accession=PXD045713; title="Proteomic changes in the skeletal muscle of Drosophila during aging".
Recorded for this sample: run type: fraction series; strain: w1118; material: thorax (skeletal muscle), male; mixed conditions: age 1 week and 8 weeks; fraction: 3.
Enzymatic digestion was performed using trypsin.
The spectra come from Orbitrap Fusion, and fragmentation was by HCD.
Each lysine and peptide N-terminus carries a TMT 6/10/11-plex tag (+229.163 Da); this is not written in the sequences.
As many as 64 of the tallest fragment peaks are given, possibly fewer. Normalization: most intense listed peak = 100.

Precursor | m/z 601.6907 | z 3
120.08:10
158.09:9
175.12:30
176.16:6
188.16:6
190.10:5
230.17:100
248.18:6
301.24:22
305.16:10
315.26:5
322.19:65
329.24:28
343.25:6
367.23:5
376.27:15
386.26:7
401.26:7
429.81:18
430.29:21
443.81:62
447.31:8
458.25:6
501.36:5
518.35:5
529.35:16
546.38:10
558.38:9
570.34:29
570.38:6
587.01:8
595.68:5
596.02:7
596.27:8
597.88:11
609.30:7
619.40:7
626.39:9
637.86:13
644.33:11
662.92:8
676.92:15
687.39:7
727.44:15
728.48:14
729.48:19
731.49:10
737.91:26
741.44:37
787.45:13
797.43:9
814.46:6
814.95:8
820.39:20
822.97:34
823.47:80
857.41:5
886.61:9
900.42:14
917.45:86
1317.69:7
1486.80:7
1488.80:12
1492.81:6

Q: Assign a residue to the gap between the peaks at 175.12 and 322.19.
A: The observed gap, 147.07, agrees with the residue mass of phenylalanine (F), 147.07.

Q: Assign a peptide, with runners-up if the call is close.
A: VTVKPPNGTEFR
Match confidence: 0.99

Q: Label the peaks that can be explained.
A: 120.08 imm(F), 158.09 y1-NH3, 175.12 y1, 230.17 whole tag, 301.24 a1, 305.16 y2-NH3, 322.19 y2, 329.24 b1, 430.29 b2, 443.81 b4++, 501.36 a3, 529.35 b3, 558.38 int. TVK, 595.68 prec-H2O+++, 596.02 prec-NH3+++, 596.27 int. PPNGTE, 597.88 b7++, 609.30 y5, 626.39 b8++, 637.86 y9++, 676.92 b9++, 687.39 y10++, 737.91 y11++, 741.44 b10++, 820.39 y7, 886.61 b4, 900.42 y8-NH3, 917.45 y8